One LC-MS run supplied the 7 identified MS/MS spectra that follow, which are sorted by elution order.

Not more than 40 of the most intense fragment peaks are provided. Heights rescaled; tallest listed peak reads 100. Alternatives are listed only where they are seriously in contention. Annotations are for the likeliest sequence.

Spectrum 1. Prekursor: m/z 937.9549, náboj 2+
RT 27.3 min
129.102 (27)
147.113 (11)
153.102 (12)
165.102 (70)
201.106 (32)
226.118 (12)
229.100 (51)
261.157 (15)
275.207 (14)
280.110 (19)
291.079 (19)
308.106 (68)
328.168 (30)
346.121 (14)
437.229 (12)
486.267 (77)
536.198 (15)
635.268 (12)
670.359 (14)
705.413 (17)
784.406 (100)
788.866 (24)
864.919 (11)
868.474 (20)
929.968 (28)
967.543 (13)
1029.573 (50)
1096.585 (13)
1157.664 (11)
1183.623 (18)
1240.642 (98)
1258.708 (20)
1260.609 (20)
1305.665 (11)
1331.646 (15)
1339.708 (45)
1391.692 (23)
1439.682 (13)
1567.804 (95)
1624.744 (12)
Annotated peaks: 147.113 -> y1+ +K | 275.207 -> y2+ +K | 705.413 -> y6+ | 868.474 -> y7+ +Y | 967.543 -> y8+ +V | 1096.585 -> y9+ +E | 1183.623 -> y10+ +S | 1240.642 -> y11+ +G | 1339.708 -> y12+ +V | 670.359 -> y12++ | 1567.804 -> y14+ +PM | 784.406 -> y14++ | 308.106 -> b2+ +FC[Carbamidomethyl] | 536.198 -> b4+ +PM | 635.268 -> b5+ +V | 129.102 -> y1-H2O+ | 280.110 -> a2+ | 201.106 -> internal PM-CO | 229.100 -> internal PM | 328.168 -> internal PMV
Interpretation: FC[Carbamidomethyl]PMVGSEVYSTEIKK
Est. probability: 0.99

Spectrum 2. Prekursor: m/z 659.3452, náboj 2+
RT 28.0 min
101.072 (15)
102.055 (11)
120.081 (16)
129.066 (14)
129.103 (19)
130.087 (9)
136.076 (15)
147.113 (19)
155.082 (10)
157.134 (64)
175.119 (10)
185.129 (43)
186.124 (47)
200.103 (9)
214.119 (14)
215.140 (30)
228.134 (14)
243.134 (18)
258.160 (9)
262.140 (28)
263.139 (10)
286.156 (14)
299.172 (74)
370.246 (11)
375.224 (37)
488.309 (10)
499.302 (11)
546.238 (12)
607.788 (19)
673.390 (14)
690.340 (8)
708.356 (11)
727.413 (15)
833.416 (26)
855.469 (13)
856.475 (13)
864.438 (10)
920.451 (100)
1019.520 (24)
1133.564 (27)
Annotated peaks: 147.113 -> y1+ +K | 262.140 -> y2+ +D | 375.224 -> y3+ +L | 488.309 -> y4+ +L | 673.390 -> y6+ +AN | 833.416 -> y7+ +C[Carbamidomethyl] | 920.451 -> y8+ +S | 1019.520 -> y9+ +V | 1133.564 -> y10+ +N | 185.129 -> b2+ +AL | 299.172 -> b3+ +N | 129.103 -> y1-H2O+ | 130.087 -> y1-NH3+ | 157.134 -> a2+ | 186.124 -> internal NV-CO | 214.119 -> internal NV | 228.134 -> internal LN
Interpretation: ALNVSC[Carbamidomethyl]ANLLDK
Est. probability: 0.99

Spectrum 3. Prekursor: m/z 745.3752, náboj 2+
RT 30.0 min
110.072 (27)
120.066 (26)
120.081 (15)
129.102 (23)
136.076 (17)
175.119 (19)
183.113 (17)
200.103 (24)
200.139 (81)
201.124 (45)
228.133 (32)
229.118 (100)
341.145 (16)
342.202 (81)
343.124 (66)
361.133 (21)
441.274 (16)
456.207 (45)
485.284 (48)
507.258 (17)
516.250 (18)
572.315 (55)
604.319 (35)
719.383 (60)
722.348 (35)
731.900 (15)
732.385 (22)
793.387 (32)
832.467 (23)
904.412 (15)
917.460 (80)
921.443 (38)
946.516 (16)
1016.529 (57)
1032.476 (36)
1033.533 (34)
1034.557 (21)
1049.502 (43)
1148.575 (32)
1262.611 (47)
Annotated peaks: 175.119 -> y1+ +R | 485.284 -> y4+ +PVN | 572.315 -> y5+ +S | 719.383 -> y6+ +F | 832.467 -> y7+ +L | 946.516 -> y8+ +N | 1033.533 -> y9+ +S | 1148.575 -> y10+ +N[Deamidated] | 1262.611 -> y11+ +N | 228.133 -> b2+ +NL | 200.139 -> a2+ | 120.081 -> Imm-F
Interpretation: NLNN[Deamidated]SNLFSPVNR
Est. probability: 0.95

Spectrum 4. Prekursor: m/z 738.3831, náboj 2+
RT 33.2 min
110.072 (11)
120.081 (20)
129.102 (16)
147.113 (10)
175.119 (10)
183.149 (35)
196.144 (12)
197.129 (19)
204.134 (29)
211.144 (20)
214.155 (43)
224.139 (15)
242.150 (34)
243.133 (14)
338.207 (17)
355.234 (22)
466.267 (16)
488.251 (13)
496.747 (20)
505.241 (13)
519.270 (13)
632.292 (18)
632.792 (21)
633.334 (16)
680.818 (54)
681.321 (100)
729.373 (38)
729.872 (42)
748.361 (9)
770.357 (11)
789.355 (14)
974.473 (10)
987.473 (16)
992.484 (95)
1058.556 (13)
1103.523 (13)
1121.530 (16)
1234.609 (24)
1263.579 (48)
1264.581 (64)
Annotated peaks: 147.113 -> y1+ +K | 204.134 -> y2+ +G | 505.241 -> y4+ +WD | 633.334 -> y5+ +K | 748.361 -> y6+ +D | 992.484 -> y8+ +PF | 496.747 -> y8++ | 1121.530 -> y9+ +E | 1234.609 -> y10+ +L | 242.150 -> b2+ +QL | 355.234 -> b3+ +L | 129.102 -> y1-H2O+ | 974.473 -> y8-H2O+ | 1103.523 -> y9-H2O+ | 224.139 -> b2-H2O+ | 338.207 -> b3-NH3+ | 466.267 -> b4-H2O+ | 214.155 -> a2+ | 729.373 -> precursor-H2O++ | 729.872 -> precursor-NH3++ | 243.133 -> internal LE | 488.251 -> internal PFDK | 789.355 -> internal PFDKWD | 120.081 -> Imm-F
Interpretation: QLLEPFDKWDGK
Est. probability: 0.99

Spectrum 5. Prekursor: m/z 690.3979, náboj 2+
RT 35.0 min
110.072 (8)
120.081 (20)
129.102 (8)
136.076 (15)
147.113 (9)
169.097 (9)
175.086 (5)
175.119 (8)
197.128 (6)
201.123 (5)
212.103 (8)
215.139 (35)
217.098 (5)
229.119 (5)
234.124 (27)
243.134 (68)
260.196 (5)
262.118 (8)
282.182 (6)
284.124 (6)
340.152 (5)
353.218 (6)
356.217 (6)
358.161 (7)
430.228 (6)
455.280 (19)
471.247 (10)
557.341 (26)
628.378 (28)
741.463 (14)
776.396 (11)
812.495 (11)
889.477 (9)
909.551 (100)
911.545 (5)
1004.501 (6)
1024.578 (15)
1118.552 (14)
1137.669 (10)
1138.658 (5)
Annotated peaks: 175.119 -> y1+ +R | 557.341 -> y5+ | 628.378 -> y6+ +A | 741.463 -> y7+ +L | 812.495 -> y8+ +A | 909.551 -> y9+ +P | 455.280 -> y9++ | 1024.578 -> y10+ +D | 1137.669 -> y11+ +L | 243.134 -> b2+ +LE | 356.217 -> b3+ +L | 471.247 -> b4+ +D | 215.139 -> a2+ | 169.097 -> internal PA | 197.128 -> internal PV | 201.123 -> internal LD-CO | 229.119 -> internal LD | 282.182 -> internal PAL | 284.124 -> internal DPA | 340.152 -> internal ELD-H2O | 353.218 -> internal PALA | 358.161 -> internal ELD
Interpretation: LELDPALAPVVSR
Est. probability: 0.99

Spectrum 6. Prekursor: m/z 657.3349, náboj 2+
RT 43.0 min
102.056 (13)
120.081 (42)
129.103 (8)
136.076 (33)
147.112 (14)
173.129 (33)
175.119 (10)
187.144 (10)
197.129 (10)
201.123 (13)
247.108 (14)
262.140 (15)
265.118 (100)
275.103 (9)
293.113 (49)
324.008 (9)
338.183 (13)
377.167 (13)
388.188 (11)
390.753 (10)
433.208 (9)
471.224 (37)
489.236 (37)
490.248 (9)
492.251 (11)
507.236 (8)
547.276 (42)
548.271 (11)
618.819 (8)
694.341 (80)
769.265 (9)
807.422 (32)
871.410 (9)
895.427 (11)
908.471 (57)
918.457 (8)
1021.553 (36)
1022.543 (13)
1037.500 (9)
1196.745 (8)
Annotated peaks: 147.112 -> y1+ +K | 262.140 -> y2+ +D | 377.167 -> y3+ +D | 490.248 -> y4+ +I | 547.276 -> y5+ +G | 694.341 -> y6+ +F | 807.422 -> y7+ +L | 908.471 -> y8+ +T | 1021.553 -> y9+ +L | 293.113 -> b2+ +EY | 129.103 -> y1-H2O+ | 275.103 -> b2-H2O+ | 388.188 -> b3-H2O+ | 489.236 -> b4-H2O+ | 102.056 -> a1+ | 265.118 -> a2+ | 433.208 -> internal FGID | 120.081 -> Imm-F | 136.076 -> Imm-Y
Interpretation: EYLTLFGIDDK
Est. probability: 0.99

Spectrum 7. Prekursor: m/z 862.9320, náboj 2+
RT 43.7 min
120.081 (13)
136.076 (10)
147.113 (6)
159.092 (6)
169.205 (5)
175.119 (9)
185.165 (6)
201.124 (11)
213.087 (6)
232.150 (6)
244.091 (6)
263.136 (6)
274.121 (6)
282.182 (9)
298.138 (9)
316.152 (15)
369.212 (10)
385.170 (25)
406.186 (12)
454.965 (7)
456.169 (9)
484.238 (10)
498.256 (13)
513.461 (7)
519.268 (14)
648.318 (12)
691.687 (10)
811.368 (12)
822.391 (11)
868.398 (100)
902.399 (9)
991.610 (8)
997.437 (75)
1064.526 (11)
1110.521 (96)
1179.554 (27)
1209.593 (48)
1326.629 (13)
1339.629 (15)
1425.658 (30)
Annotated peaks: 175.119 -> y1+ +R | 406.186 -> y3+ +AC[Carbamidomethyl] | 519.268 -> y4+ +I | 648.318 -> y5+ +E | 811.368 -> y6+ +Y | 868.398 -> y7+ +G | 997.437 -> y8+ +E | 1110.521 -> y9+ +I | 1209.593 -> y10+ +V | 1425.658 -> y12+ +SE | 201.124 -> b2+ +LS | 282.182 -> b3-H2O+ | 369.212 -> b4-H2O+ | 498.256 -> b5-H2O+ | 298.138 -> internal VSE-H2O | 316.152 -> internal VSE | 136.076 -> Imm-Y
Interpretation: LSVSEVIEGYEIAC[Carbamidomethyl]R
Est. probability: 0.99

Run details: Taxonomy: Homo sapiens. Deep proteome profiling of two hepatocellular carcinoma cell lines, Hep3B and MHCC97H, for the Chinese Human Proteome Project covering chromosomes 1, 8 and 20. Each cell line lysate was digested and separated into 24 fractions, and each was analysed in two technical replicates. The sample: run type: fraction series; strain: Hep3B; material: cells; health: hepatocellular carcinoma; method: Q Exactive, data-dependent LC-MS/MS; fraction: fraction 7. Fragmentation by HCD.